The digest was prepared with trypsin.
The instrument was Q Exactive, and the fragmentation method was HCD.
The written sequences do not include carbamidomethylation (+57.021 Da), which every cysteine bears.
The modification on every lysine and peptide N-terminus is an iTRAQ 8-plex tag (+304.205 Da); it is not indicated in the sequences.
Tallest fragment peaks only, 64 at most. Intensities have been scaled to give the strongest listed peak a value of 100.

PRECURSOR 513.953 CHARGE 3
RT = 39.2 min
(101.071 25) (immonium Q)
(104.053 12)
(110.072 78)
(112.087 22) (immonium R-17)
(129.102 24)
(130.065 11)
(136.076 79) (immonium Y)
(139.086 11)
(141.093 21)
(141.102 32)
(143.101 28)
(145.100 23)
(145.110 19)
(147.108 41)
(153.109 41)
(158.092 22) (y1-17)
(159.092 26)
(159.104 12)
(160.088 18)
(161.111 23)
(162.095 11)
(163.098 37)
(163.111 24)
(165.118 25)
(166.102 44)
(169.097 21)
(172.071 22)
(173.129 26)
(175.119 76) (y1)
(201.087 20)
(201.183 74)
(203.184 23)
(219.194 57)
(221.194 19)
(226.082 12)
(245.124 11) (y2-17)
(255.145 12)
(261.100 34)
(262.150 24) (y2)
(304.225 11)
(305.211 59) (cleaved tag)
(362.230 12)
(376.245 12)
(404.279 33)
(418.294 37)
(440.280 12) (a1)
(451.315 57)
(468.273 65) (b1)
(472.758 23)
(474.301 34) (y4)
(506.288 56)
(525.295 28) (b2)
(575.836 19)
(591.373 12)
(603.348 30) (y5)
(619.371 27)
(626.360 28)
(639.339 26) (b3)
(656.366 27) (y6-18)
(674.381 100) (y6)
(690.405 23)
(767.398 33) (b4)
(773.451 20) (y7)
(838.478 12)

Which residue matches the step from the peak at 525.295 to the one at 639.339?
The spacing comes out at 114.044. That corresponds to asparagine (N), residue mass 114.043.

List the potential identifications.
YGNQVAELVSR [99%]

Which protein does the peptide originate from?
ABC transporter domain-containing protein (PCOR1329_LOCUS52772, A0ABN9UY55, Prorocentrum cordatum), residues 90 to 100 (not unique: other genes encoding it, 1).